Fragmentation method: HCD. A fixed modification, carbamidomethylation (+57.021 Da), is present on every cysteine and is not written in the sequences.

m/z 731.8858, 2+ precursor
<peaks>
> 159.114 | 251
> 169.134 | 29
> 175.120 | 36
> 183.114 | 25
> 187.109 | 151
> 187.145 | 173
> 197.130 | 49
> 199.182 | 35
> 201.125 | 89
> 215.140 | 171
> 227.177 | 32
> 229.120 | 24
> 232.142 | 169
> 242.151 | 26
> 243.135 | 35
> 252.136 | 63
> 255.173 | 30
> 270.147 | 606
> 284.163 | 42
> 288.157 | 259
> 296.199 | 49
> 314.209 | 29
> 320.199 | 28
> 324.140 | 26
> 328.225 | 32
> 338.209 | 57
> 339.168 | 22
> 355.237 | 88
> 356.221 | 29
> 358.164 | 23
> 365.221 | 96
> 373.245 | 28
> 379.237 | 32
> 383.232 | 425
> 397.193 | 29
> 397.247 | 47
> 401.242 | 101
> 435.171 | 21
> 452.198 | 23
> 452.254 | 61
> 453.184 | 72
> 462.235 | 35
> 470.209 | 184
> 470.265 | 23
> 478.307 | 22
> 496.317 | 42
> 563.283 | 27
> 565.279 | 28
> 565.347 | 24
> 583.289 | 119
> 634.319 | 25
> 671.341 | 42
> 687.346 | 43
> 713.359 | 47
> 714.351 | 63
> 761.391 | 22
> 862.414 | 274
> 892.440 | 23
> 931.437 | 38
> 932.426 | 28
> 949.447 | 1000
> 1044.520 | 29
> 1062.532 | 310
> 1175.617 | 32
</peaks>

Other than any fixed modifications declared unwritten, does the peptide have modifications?
No, there is none to report.

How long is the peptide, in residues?
Residue count: 14.

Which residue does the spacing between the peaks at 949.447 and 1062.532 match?
Subtraction gives 113.085, which matches the residue mass of leucine or isoleucine (L/I) (113.084).

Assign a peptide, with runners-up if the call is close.
- SVTLISMPATTEGR: secure

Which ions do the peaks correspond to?
y1+ 175.12 | y2+ 232.14 | y4+ 462.24 | y5+ 563.28 | y6+ 634.32 | y8+ 862.41 | y9+ 949.45 | y10+ 1062.53 | y11+ 1175.62 | b2+ 187.11 | b3+ 288.16 | b4+ 401.24 | y7-H2O+ 713.36 | y7-NH3+ 714.35 | y9-H2O+ 931.44 | y9-NH3+ 932.43 | y10-H2O+ 1044.52 | b3-H2O+ 270.15 | b4-H2O+ 383.23 | b5-H2O+ 496.32 | a2+ 159.11 | a4+ 373.25 | VT-H2O internal 183.11 | TL-CO internal 187.15 | TL-H2O internal 197.13 | LI-CO internal 199.18 | VT internal 201.13 | TL internal 215.14 | LI internal 227.18 | VTL-H2O internal 296.20 | VTL internal 314.21 | TLI internal 328.23

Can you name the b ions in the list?
b2, b3 and b4.

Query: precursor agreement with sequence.
Theory gives m/z 731.8821; the error is then +5.0 ppm.

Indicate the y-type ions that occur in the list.
y1, y2, y4, y5, y6, y8, y9, y10 and y11.